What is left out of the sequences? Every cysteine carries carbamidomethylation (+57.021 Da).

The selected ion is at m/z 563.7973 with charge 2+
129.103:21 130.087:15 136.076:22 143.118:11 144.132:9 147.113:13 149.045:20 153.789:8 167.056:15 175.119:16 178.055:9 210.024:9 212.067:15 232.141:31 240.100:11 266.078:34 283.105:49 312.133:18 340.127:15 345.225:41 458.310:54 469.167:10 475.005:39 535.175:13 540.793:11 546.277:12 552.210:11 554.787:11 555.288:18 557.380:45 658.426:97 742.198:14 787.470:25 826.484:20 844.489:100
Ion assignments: y1 (175.119) | y2 (232.141) | y3 (345.225) | y4 (458.310) | y5 (557.380) | y6 (658.426) | y7 (787.470) | y8 (844.489) | b2 (212.067) | b3 (283.105) | b4 (340.127) | b5 (469.167) | y8-H2O (826.484) | b3-NH3 (266.078) | b6-H2O (552.210) | a4 (312.133) | prec-H2O 2+ (554.787) | prec-NH3 2+ (555.288)
Candidates, best first:
- ND(-18.01)AGETVLLGR, 0.90
Monoisotopic mass: 1125.5778 Da; Precursor mass error: +2.0 ppm; Intensity explained: 71%; Cleavages seen: 9 of 10; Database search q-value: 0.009; Residues whose order the peaks leave open: N1-D2

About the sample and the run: Enzyme used for proteolysis: trypsin. How were the spectra acquired? On LTQ Orbitrap Elite, using HCD.